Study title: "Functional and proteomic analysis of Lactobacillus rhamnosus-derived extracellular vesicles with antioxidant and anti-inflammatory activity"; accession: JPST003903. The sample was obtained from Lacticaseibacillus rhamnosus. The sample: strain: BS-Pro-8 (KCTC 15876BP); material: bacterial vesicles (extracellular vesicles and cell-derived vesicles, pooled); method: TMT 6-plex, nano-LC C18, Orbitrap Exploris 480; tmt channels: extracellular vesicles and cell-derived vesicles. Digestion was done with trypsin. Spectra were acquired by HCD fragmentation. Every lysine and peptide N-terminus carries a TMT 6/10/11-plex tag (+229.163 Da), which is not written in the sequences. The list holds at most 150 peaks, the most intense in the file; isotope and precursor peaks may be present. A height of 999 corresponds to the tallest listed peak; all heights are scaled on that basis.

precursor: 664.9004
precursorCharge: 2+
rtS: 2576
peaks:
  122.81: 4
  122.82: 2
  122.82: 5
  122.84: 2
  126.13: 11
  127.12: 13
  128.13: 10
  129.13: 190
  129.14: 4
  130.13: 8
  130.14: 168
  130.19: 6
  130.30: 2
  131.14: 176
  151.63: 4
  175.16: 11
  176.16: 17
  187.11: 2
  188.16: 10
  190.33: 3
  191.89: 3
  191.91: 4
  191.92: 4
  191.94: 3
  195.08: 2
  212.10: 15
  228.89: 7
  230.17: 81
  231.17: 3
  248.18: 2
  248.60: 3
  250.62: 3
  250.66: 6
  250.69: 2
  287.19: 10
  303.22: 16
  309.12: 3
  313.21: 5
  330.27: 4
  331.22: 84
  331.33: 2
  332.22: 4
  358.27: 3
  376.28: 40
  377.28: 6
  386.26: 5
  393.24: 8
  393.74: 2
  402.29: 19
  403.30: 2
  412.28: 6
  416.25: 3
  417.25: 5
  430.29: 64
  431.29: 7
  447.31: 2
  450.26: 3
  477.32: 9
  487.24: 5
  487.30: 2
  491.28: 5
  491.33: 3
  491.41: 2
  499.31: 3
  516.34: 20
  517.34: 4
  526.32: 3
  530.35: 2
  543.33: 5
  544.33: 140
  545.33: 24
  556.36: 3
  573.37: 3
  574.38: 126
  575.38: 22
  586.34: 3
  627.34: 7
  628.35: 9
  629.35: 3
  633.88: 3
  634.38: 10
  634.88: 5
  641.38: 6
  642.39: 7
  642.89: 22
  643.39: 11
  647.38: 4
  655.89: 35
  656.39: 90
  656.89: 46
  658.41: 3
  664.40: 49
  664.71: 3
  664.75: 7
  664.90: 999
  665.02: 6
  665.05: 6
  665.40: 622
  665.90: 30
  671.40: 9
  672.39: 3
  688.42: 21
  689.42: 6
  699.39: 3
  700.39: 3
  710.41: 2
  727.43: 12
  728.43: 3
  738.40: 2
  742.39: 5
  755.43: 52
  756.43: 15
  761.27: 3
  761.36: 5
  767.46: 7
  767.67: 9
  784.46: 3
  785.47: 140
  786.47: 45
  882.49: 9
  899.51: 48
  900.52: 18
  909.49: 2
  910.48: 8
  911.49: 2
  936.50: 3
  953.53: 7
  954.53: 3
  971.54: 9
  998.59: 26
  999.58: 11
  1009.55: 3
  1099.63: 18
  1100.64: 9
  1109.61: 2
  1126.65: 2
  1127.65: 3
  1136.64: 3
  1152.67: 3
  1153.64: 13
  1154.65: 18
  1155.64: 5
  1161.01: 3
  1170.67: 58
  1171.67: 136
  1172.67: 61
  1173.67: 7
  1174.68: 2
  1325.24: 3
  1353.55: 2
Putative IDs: {"TVNPNPTK": "confident"}
Chemical formula: C53[13C]8H103N13[15N]2O17
Monoisotopic mass: 1327.7865 Da
Precursor error: -0.2 ppm
Bonds covered: 7 of 7
Organism: Lacticaseibacillus rhamnosus
Order not fixed by the main ion series: none
Fragment annotation:
664.90	prec++
665.40	prec++ M+1
129.13	reporter
131.14	reporter
130.14	reporter
785.47	y5
544.33	b3
574.38	y3
656.39	prec-NH3++
331.22	b1
230.17	tag ion
430.29	b2
755.43	b5
899.51	y6
656.89	prec-NH3++ M+1
786.47	y5 M+1
376.28	y1
655.89	prec-H2O++
665.90	prec++ M+2
998.59	y7
545.33	b3 M+1
575.38	y3 M+1
688.42	y4
516.34	a3
402.29	a2
900.52	y6 M+1
303.22	a1
212.10	NP internal
756.43	b5 M+1
127.12	reporter
727.43	a5
999.58	y7 M+1
126.13	reporter
128.13	reporter
477.32	y2
882.49	y6-NH3
671.40	y4-NH3
393.24	y5++
130.13	reporter
953.53	b7
431.29	b2 M+1
767.46	y5-H2O
641.38	b4
412.28	b2-H2O
689.42	y4 M+1
377.28	y1 M+1
491.28	y7-NH3++
517.34	a3 M+1
129.14	reporter
332.22	b1 M+1
954.53	b7 M+1
450.26	y6++
556.36	y3-H2O
358.27	y1-H2O
231.17	tag ion M+1
936.50	b7-NH3
526.32	b3-H2O
728.43	a5 M+1
738.40	b5-NH3
403.30	a2 M+1
393.74	y5++ M+1